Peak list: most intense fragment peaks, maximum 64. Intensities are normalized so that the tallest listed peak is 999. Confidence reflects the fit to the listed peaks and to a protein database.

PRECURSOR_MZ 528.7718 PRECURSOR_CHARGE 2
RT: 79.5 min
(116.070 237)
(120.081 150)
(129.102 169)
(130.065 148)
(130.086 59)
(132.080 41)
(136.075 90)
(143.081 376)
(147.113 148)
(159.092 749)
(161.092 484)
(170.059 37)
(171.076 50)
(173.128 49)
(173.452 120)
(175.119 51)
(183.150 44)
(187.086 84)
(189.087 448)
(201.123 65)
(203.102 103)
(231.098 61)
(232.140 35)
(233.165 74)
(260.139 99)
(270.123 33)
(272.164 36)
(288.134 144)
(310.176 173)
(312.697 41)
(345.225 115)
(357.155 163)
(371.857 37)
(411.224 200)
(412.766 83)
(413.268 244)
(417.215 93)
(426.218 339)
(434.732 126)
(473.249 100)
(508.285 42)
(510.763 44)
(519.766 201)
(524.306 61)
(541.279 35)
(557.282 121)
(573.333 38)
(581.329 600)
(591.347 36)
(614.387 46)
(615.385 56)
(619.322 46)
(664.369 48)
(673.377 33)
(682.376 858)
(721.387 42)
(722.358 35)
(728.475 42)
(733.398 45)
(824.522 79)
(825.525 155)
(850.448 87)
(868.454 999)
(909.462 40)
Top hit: STWTGLTYK (prob. 0.99)
Modified residues: none
Formula: C49H73N11O15
Calculated monoisotopic mass: 1055.5288 Da
Precursor error: +0.3 ppm
Explained intensity: 65%
Cleavages seen: 7 of 8
Order not fixed by the main ion series: S1-T2
Peak annotations: [(868.454, "y7"), (682.376, "y6"), (159.092, "immonium W"), (581.329, "y5"), (161.092, "a2"), (189.087, "b2"), (426.218, "y7-NH3++"), (519.766, "precursor-H2O++"), (411.224, "y3"), (310.176, "y2"), (129.102, "y1-H2O"), (357.155, "b3-H2O"), (147.113, "y1"), (288.134, "int. TW"), (434.732, "y7++"), (260.139, "int. TW-CO"), (136.075, "immonium Y"), (850.448, "y7-H2O"), (524.306, "y4"), (130.086, "y1-NH3"), (171.076, "b2-H2O"), (664.369, "y6-H2O"), (270.123, "int. TW-H2O")]

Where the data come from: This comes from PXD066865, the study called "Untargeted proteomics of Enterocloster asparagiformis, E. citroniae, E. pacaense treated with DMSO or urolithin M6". Experimental condition: material: cell lysate; treatment: vehicle (DMSO); time: 4 h. Protease for the digest: trypsin. MS used: Orbitrap Fusion.